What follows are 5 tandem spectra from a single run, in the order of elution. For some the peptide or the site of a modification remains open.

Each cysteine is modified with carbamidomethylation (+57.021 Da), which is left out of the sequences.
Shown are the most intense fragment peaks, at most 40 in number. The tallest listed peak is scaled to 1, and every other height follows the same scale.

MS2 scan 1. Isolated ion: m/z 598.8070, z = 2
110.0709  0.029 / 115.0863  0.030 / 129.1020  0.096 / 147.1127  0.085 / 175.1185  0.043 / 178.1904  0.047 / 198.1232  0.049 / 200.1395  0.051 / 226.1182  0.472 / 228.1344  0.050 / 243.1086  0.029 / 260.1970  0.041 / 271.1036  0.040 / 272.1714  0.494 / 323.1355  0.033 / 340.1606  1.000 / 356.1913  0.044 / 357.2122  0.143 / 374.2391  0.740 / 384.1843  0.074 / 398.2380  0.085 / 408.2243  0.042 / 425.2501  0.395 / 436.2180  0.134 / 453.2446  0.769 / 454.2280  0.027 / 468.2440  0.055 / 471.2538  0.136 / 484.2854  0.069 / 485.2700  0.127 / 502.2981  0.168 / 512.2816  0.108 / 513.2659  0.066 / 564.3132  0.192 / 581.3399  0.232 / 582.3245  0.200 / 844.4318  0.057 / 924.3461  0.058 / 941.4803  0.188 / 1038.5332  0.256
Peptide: TGPPGPAATYHK
Posterior probability: 85%
PTMs: none
Molecular formula: C54H81N15O16
Residues whose order the peaks leave open: T1-G2, G5-H11
Peak labels: 1038.5332 y_10; 941.4803 y_9; 129.1020 y_1-H2O; 147.1127 y_1; 844.4318 y_8; 228.1344 a_3; 110.0709 immonium H

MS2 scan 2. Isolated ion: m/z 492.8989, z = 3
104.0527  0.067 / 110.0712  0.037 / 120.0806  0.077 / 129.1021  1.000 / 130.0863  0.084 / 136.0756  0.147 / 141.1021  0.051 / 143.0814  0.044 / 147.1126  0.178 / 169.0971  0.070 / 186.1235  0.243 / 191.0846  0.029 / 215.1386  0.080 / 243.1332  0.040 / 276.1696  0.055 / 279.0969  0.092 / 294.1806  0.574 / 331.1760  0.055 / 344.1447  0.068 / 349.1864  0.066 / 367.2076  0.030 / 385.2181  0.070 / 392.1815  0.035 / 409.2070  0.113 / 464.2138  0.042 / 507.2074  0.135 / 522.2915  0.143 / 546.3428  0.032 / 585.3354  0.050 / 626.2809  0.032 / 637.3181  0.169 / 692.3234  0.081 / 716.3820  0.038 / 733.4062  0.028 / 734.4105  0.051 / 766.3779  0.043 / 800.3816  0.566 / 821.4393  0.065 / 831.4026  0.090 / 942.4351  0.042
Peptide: no confident match

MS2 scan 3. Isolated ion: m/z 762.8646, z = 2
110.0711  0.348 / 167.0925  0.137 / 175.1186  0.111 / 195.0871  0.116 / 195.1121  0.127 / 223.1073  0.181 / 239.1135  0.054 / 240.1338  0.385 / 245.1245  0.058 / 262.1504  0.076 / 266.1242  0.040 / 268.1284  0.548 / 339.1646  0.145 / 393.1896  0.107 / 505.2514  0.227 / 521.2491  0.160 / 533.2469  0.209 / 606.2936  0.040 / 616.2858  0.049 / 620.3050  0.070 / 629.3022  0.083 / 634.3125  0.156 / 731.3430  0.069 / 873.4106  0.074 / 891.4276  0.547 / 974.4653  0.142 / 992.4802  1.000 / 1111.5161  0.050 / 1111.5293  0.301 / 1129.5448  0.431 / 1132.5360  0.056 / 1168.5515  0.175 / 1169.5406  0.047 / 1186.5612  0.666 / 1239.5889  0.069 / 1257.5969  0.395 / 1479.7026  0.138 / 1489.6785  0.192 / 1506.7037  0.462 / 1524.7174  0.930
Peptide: not identified

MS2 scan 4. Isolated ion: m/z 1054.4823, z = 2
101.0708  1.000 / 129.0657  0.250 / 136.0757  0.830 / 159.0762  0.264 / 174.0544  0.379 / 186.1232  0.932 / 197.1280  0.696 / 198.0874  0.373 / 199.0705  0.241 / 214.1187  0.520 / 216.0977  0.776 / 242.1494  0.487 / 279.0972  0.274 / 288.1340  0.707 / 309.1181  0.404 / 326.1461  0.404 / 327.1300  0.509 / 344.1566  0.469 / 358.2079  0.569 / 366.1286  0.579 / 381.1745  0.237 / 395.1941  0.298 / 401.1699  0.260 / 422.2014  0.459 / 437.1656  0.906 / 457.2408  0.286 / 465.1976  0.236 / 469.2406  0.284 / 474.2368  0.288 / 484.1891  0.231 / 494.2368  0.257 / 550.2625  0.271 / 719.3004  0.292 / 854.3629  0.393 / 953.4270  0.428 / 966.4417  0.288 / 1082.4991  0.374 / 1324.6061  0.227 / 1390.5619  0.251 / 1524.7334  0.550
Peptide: not identified

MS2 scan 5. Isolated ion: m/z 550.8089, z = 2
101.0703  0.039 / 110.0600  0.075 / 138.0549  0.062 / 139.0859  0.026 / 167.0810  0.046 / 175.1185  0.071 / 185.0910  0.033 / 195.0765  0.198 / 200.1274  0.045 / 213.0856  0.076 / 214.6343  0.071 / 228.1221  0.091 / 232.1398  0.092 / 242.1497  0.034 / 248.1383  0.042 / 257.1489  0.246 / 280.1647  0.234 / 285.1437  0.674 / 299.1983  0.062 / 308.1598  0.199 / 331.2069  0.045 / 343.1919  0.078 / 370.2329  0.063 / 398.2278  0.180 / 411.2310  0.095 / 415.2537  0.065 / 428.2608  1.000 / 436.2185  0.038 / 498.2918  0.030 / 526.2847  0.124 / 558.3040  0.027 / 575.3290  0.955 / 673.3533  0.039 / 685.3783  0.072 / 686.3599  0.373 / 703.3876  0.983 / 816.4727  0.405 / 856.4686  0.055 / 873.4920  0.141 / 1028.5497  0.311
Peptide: none found

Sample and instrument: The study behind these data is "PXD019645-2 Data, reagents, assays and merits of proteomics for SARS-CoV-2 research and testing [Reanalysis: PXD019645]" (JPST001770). Enzyme used for proteolysis: trypsin. Instrument | Orbitrap Fusion Lumos.